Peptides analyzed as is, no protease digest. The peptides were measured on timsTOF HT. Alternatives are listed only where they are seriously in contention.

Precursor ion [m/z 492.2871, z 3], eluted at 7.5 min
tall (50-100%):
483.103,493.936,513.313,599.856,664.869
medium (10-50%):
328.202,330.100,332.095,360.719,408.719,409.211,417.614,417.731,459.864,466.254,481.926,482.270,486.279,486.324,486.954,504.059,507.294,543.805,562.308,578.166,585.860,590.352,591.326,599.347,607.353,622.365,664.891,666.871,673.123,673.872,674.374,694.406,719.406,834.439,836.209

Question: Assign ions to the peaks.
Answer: y5 (591.326); y6 (719.406); y7 (834.439); y7++ (417.731); y12++ (694.406); b5 (513.313); b9++ (507.294); b11++ (599.347); b12++ (664.869); y7-H2O++ (408.719); y7-NH3++ (409.211); b11-H2O++ (590.352); precursor-H2O+++ (486.279)

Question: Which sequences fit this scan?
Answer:
* SGRLVKDKEALMK (prob. 99%)

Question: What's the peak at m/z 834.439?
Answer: Peak at m/z 834.439, assigned y7: the last 7 residues (DKEALMK), charge 1+.

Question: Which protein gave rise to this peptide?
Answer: Myb-binding protein 1A (Mybbp1a, Q7TPV4), residues 144 to 156.

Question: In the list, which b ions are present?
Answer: b5, b9, b11 and b12.